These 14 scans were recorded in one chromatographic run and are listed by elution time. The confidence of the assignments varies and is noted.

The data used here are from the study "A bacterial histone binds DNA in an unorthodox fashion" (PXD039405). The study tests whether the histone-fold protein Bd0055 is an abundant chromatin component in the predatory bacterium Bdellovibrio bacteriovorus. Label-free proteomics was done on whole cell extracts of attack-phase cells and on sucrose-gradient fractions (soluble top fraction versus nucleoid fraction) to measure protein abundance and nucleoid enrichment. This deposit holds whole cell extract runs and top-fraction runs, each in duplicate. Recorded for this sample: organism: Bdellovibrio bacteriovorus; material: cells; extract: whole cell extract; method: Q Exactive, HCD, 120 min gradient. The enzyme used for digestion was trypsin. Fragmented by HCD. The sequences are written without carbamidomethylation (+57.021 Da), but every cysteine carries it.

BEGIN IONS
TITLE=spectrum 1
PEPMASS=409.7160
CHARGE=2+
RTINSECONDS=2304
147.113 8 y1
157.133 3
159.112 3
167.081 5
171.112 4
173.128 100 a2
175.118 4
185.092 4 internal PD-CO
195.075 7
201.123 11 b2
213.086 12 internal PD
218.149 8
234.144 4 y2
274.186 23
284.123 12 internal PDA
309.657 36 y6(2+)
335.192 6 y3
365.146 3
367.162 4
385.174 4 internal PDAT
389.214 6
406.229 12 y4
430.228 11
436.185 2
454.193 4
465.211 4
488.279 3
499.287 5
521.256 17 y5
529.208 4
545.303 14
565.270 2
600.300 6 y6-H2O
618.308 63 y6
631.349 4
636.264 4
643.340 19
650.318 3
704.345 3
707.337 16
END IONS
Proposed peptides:
#1 SIPDATSK (0.99)

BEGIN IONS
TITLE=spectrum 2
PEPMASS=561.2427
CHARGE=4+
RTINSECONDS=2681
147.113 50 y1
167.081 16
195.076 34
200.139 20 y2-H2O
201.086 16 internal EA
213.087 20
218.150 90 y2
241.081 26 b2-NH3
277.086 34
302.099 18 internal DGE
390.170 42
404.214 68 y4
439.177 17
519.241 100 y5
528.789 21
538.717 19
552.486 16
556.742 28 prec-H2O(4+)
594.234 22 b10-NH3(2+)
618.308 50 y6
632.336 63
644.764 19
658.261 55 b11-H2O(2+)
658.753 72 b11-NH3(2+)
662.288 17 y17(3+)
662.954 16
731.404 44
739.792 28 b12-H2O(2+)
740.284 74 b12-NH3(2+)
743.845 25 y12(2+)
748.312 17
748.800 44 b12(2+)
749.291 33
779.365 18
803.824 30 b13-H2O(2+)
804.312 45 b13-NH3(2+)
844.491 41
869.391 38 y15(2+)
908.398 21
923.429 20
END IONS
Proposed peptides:
#1 QESCGGHYREEYQVDGEAK (0.99)

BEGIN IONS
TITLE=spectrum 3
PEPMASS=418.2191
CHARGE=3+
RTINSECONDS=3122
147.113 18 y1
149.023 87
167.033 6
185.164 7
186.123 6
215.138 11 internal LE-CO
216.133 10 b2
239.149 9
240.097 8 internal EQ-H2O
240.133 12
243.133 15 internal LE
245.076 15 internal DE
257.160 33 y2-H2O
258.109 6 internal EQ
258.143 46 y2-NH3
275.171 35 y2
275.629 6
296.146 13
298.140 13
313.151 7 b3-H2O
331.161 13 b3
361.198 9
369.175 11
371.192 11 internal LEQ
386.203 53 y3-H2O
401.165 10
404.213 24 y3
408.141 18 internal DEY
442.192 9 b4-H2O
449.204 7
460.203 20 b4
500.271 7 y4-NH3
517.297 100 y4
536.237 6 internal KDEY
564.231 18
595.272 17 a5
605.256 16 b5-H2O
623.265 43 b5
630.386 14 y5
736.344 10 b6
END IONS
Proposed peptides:
#1 SKDEYILEQK (0.99)

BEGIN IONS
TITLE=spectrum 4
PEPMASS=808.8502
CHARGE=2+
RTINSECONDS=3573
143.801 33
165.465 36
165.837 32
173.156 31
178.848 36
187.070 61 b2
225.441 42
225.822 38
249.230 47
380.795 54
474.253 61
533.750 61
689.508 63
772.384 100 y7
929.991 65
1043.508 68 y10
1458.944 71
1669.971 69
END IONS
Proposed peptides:
#1 GEEEEAEAADNPDLK (0.60)
#2 other (0.40)

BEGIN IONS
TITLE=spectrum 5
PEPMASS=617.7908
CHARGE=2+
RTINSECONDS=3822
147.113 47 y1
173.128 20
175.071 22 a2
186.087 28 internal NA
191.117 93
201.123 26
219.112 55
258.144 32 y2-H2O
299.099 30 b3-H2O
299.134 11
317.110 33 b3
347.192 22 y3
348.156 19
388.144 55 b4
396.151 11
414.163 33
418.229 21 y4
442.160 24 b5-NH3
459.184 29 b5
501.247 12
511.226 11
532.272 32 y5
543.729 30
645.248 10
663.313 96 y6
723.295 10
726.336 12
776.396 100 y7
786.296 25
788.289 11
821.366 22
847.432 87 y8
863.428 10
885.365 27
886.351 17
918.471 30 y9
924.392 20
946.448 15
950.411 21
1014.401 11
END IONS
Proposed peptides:
#1 DSNAAIMNAAEK (0.99)

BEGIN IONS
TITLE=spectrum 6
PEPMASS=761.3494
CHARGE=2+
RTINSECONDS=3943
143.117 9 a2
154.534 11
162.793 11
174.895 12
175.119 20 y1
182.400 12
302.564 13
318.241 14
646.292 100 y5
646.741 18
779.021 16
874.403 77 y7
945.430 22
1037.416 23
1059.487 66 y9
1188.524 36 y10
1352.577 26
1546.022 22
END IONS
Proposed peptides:
#1 VAYENALDNQNDR (0.99)

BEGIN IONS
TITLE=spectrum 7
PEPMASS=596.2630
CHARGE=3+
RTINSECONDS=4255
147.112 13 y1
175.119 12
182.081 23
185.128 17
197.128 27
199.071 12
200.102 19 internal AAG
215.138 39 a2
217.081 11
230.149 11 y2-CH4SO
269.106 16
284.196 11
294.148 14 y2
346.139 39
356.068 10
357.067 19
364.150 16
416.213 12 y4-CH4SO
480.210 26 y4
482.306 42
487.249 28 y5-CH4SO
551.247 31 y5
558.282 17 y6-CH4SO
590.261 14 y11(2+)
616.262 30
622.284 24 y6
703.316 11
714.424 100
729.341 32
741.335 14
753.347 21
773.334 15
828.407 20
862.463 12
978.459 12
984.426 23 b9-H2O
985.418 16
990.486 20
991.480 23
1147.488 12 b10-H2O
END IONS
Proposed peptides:
#1 ELAYMHAEGYAAGEM(ox)K (0.90)

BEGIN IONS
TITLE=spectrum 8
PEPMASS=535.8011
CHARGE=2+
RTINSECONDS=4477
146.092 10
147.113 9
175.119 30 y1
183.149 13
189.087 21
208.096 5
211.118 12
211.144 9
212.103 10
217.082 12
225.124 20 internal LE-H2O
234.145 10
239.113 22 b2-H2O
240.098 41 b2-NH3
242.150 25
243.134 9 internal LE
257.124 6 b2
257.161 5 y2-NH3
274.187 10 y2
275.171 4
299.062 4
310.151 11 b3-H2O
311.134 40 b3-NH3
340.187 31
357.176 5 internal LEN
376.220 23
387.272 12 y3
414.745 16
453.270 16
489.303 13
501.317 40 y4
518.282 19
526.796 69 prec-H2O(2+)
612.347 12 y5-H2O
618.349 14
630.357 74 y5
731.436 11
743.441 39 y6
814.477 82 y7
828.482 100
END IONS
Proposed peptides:
#1 QQALENLVR (0.99)

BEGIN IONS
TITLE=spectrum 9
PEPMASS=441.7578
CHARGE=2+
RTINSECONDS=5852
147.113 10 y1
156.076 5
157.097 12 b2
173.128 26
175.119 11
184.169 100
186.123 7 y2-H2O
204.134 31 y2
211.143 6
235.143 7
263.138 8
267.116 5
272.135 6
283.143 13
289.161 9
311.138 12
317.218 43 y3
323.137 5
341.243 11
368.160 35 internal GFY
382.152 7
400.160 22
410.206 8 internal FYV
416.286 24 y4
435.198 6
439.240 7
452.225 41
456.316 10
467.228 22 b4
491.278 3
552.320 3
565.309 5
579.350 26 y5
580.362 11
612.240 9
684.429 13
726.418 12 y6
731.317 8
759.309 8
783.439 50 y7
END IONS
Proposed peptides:
#1 VGFYVLGK (0.99)
Looks chimeric with: DFHPDFIYNR [z=3] - 175.119: y1 | 289.161: y2 | 400.160: b3 | 452.225: y3 | 565.309: y4 | 612.240: b5 | 759.309: b6

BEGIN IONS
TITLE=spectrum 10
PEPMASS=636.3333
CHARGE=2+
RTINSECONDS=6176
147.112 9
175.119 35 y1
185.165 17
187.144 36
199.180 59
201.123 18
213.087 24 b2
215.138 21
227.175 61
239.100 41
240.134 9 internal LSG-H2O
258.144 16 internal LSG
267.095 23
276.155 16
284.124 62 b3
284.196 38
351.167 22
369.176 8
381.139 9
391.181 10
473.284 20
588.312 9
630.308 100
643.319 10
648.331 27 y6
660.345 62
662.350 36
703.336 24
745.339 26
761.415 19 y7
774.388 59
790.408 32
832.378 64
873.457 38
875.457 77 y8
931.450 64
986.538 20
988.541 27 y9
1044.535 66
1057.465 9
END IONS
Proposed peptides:
#1 DPALNLSGTLDR (0.99)
Looks chimeric with: LLLVEDDQGLR [z=2] - 227.175: b2 | 473.284: y4 | 588.312: y5 | 703.336: y6 | 832.378: y7 | 931.450: y8 | 1044.535: y9

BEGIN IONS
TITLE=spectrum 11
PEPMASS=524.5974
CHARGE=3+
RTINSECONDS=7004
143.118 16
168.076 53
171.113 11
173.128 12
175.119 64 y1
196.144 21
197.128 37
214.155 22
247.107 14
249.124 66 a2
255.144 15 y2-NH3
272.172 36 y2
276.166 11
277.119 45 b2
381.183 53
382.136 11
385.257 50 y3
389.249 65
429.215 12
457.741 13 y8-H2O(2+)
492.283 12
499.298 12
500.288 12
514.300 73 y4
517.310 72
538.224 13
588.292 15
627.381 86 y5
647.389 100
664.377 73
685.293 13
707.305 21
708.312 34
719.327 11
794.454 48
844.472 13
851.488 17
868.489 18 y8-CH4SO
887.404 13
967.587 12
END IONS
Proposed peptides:
#1 FEYTVGTM(ox)IELPR (0.99)

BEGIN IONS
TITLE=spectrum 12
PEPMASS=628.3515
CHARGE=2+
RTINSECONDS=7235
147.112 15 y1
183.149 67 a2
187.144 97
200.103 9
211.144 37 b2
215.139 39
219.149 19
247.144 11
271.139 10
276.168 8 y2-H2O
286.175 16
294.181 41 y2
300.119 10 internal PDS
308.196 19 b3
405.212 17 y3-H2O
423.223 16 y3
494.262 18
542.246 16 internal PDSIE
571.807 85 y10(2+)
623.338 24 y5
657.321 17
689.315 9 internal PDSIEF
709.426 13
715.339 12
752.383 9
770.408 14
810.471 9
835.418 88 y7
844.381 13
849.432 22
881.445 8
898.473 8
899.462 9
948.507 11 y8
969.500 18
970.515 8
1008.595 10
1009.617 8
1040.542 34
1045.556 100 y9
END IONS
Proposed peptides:
#1 LPPLPDSIEFK (0.99)

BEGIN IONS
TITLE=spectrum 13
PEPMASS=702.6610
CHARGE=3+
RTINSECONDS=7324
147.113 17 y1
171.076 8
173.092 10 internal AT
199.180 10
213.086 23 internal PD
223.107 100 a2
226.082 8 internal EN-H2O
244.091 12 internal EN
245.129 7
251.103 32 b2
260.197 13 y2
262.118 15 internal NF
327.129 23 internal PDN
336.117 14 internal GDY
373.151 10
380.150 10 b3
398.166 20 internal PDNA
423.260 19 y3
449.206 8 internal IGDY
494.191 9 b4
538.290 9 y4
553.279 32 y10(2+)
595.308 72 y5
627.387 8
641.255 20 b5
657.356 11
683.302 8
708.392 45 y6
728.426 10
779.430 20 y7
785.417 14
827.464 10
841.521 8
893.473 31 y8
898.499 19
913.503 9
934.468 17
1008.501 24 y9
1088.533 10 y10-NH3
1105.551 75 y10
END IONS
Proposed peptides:
#1 SYENFATSTPDNAIGDYLK (0.99)

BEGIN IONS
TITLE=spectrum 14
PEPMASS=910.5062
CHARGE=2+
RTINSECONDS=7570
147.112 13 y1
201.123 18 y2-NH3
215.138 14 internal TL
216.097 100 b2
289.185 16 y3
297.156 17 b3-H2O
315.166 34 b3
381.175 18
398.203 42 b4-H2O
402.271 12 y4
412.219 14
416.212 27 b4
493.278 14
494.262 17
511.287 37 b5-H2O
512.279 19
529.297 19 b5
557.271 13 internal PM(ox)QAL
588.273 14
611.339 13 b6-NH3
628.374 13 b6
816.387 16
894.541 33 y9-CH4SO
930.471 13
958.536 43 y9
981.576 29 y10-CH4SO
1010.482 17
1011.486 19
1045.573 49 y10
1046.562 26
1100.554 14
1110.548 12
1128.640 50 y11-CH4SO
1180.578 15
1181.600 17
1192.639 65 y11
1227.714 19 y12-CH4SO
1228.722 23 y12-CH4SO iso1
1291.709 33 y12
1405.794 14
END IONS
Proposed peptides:
#1 TNVTLVFSPM(ox)QALLAAK (0.99)